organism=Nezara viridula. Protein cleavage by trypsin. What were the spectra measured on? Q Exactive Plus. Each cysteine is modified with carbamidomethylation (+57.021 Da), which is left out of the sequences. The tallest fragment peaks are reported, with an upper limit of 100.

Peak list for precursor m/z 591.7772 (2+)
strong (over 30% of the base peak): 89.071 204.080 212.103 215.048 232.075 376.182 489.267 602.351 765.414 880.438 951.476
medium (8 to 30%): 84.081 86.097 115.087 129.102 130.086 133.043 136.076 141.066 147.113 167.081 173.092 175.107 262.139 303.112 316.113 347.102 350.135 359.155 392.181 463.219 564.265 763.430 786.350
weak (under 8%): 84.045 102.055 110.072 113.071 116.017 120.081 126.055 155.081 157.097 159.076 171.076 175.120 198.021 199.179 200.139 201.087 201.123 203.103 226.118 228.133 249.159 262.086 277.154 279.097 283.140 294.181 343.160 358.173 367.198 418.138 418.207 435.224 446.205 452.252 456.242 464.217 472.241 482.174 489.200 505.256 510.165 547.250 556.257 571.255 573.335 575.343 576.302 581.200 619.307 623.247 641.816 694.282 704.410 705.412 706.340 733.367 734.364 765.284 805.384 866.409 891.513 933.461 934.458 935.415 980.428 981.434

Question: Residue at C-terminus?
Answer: Lysine, symbol K.

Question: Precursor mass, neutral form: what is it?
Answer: Subtract 1.00728 from the m/z and multiply the result by 2: 1181.540 Da.

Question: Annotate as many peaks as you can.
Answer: 84.08 imm(K-NH3), 86.10 imm(L/I), 129.10 y1-H2O, 130.09 y1-NH3, 133.04 imm(C(cam)), 136.08 imm(Y), 147.11 y1, 200.14 int IN-CO, 204.08 a2, 228.13 int IN, 232.08 b2, 249.16 int YI-CO, 262.14 y2, 277.15 int YI, 279.10 int DY, 303.11 b3, 343.16 int IND, 347.10 int CAD, 350.14 int ADY, 358.17 y3-H2O, 359.16 y3-NH3, 376.18 y3, 392.18 int DYI, 418.14 b4, 456.24 int IIND, 463.22 int ADYI, 472.24 y4-NH3, 489.27 y4, 510.17 int CADY, 547.25 y9-H2O 2+, 556.26 y9 2+, 581.20 b5, 602.35 y5, 694.28 b6, 765.41 y6, 880.44 y7, 933.46 y8-H2O, 934.46 y8-NH3, 951.48 y8

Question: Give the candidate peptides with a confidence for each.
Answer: ACADYIINDK (high)

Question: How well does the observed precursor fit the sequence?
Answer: Since the calculated m/z is 591.7766, the error works out to +1.0 ppm.

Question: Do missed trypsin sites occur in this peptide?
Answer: Zero missed sites.